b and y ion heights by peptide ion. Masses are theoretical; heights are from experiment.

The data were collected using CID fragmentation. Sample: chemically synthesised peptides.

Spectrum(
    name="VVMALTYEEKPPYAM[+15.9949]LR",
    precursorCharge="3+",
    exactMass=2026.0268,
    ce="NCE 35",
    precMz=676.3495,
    m_z=np.array([199.144,218.123,288.203,330.185,383.699,401.222,432.226,435.238,496.273,506.276,514.306,560.795,582.802,615.353,625.316,631.328,669.339,679.855,706.848,761.387,766.392,778.417,796.905,863.444,870.423,907.459,991.539,1036.502,1164.597,1412.688]),
    rel=np.array([9,1,1,13,3,14,100,2,26,6,29,13,12,19,37,15,3,1,35,6,21,8,1,31,2,16,2,13,30,1]),
    ann=["b(2)","y(3)++","y(2)","b(3)","y(6)++","b(4)","y(7)++","y(3)","y(8)++","y(4)","b(5)","y(9)++","b(10)++","b(6)","y(10)++","b(11)++","y(5)","b(12)++","y(11)++","b(13)++","y(6)","b(7)","b(14)++","y(7)","b(15)++","b(8)","y(8)","b(9)","b(10)","y(11)"]
)

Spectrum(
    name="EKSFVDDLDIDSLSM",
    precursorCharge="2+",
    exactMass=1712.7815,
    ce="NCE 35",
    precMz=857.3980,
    m_z=np.array([258.145,345.177,350.174,411.187,437.206,492.245,525.243,552.233,591.314,639.298,665.317,682.814,706.341,739.357,780.344,782.872,821.368,893.428,934.452,1008.455,1049.479,1123.482,1162.563,1222.551,1277.590,1364.622,1369.619,1456.651,1477.706,1564.738]),
    rel=np.array([3,4,6,6,8,4,1,23,23,9,43,22,28,48,32,97,32,15,60,12,49,33,100,14,53,32,4,10,95,4]),
    ann=["b(2)","b(3)","y(3)","b(7)++","y(4)","b(4)","b(9)++","y(5)","b(5)","b(11)++","y(6)","b(12)++","b(6)","b(13)++","y(7)","b(14)++","b(7)","y(8)","b(8)","y(9)","b(9)","y(10)","b(10)","y(11)","b(11)","b(12)","y(12)","y(13)","b(13)","b(14)"]
)

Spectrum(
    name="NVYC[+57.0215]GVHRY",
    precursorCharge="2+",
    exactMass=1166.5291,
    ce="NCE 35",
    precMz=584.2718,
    m_z=np.array([182.081,214.119,316.169,338.182,377.182,396.185,415.684,475.241,477.716,493.735,527.250,537.213,574.310,594.234,631.331,693.302,791.362,830.361,954.425,986.463,1053.493]),
    rel=np.array([2,11,1,23,18,8,1,33,100,54,18,4,11,1,36,8,47,16,67,2,1]),
    ann=["y(1)","b(2)","y(5)++","y(2)","b(3)","y(6)++","b(7)++","y(3)","y(7)++","b(8)++","y(8)++","b(4)","y(4)","b(5)","y(5)","b(6)","y(6)","b(7)","y(7)","b(8)","y(8)"]
)